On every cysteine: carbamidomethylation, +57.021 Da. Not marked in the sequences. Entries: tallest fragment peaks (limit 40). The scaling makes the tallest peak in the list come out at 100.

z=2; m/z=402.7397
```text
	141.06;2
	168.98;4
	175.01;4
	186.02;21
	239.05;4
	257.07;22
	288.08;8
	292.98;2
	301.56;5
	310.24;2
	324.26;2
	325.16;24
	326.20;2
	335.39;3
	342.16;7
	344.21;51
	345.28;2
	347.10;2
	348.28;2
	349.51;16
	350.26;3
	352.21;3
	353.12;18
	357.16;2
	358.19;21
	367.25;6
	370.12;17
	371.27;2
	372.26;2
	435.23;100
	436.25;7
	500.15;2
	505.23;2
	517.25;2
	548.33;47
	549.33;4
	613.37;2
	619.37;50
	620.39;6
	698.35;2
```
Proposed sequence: ANAIFLR (almost certain)
Elemental formula: C37H61N11O9
Precursor mass error: -0.7 ppm
Intensity explained: 69%
Bond coverage: 6 of 6
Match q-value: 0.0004
From protein: CTP synthase (glutamine hydrolyzing) (pyrG, Q601V1)
Location: 206-212
Protein's organism: Mesomycoplasma hyopneumoniae
Order not shown by the fragments: none
Peaks accounted for:
```text
	141.06;2 <?>
	168.98;4 <b2-NH3>
	175.01;4 <y1>
	186.02;21 <b2>
	239.05;4 <b3-H2O>
	257.07;22 <b3>
	288.08;8 <y2>
	292.98;2 <?>
	301.56;5 <?>
	310.24;2 <?>
	324.26;2 <?>
	325.16;24 <?>
	326.20;2 <?>
	335.39;3 <?>
	342.16;7 <a4>
	344.21;51 <?>
	345.28;2 <?>
	347.10;2 <?>
	348.28;2 <?>
	349.51;16 <?>
	350.26;3 <?>
	352.21;3 <b4-H2O>
	353.12;18 <b4-NH3>
	357.16;2 <?>
	358.19;21 <?>
	367.25;6 <y6(2+)>
	370.12;17 <b4>
	371.27;2 <b4 isotope>
	372.26;2 <?>
	435.23;100 <y3>
	436.25;7 <y3 isotope>
	500.15;2 <b5-NH3>
	505.23;2 <?>
	517.25;2 <b5>
	548.33;47 <y4>
	549.33;4 <y4 isotope>
	613.37;2 <?>
	619.37;50 <y5>
	620.39;6 <y5 isotope>
	698.35;2 <?>
```

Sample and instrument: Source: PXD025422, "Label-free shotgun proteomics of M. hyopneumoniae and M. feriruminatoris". Organisms in this study: Mesomycoplasma hyopneumoniae 232 and Mycoplasma feriruminatoris. Experimental condition: strain: 232; material: cells; medium: Hayflick medium without glucose with 0.5% sodium pyruvate; time: 48 h growth. Digest: trypsin. Fragmentation was carried out by CID, with LTQ Orbitrap Velos as the instrument. Fragments were measured at unit resolution, so match them within 0.5 m/z.